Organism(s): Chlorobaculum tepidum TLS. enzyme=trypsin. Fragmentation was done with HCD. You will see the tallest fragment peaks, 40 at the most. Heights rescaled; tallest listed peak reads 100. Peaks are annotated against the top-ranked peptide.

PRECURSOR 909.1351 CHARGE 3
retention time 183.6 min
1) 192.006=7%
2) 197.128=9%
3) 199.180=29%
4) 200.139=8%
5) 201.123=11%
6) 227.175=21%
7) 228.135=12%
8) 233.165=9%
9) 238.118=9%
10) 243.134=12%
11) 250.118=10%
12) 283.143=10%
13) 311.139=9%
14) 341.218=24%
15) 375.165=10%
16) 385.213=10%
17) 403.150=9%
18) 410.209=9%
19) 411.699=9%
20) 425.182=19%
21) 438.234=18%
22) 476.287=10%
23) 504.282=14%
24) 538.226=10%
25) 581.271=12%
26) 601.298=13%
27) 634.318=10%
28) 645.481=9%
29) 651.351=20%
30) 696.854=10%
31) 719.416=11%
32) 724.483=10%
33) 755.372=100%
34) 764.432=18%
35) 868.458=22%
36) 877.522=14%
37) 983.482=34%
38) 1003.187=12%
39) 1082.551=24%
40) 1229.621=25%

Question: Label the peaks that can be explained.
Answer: 199.180 [a2+] | 200.139 [y2-H2O+] | 201.123 [y2-NH3+] | 227.175 [b2+] | 228.135 [int IN] | 283.143 [int YF-CO] | 311.139 [int YF] | 341.218 [b3+] | 375.165 [int PGYG] | 410.209 [int YFV] | 425.182 [int NYF] | 438.234 [y4+] | 476.287 [a4+] | 504.282 [b4+] | 538.226 [int PGYGY] | 601.298 [y5+] | 634.318 [b5-NH3+] | 651.351 [b5+] | 755.372 [y7+] | 764.432 [b6+] | 868.458 [y8+] | 877.522 [b7+] | 983.482 [y9+] | 1082.551 [y10+] | 1229.621 [y11+]

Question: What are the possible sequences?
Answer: LINYFIINDNLYFVDLPGYGYAK
Match confidence: confident, 99%
Lower-ranked matches: nothing close

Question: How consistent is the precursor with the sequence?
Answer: From the calculated m/z, 909.1353, an error of -0.2 ppm follows.

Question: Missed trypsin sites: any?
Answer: There are none.

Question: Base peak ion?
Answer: The peak at m/z 755.372 belongs to y7+, i.e. the last 7 residues (PGYGYAK), charge 1+.

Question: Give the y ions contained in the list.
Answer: y4, y5, y7, y8, y9, y10 and y11.